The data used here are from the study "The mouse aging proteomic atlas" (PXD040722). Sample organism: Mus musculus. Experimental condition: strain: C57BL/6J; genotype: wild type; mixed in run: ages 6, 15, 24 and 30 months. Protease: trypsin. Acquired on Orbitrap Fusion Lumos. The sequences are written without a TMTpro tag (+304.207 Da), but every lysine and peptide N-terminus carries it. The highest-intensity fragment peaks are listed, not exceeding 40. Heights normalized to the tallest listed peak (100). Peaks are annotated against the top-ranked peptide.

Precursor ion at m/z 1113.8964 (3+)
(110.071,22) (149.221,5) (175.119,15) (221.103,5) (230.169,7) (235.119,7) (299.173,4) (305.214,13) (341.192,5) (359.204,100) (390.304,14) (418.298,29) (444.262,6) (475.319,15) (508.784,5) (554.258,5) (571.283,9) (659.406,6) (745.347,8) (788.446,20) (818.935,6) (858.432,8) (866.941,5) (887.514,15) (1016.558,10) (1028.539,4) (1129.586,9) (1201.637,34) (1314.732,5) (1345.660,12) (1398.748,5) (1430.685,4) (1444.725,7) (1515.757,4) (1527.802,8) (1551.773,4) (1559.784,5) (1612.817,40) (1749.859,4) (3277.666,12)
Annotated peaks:
- 175.119: y1
- 359.204: y3
- 571.283: y5
- 745.347: y7
- 858.432: y8
- 1028.539: y10
- 1129.586: y11
- 1345.660: y13
- 1444.725: y14
- 1515.757: y15
- 1612.817: y16
- 418.298: b1
- 475.319: b2
- 659.406: b4
- 788.446: b5
- 887.514: b6
- 1016.558: b7
- 1201.637: b9
- 1314.732: b10
- 341.192: y3-H2O
- 554.258: y5-NH3
- 390.304: a1
- 235.119: HP internal
- 299.173: NAL internal
- 110.071: H immonium
- 305.214: whole tag
What it could be: {"IGPSEVENALM[Oxidation]EHPAVSETAVISSPDPSR": "99%"}
Share of listed intensity explained: 84%
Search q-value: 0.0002
Source protein: Acyl-coenzyme A synthetase ACSM2, mitochondrial (Acsm2, Q8K0L3)
Residues: 474-502
Neutral mass: 3338.667 Da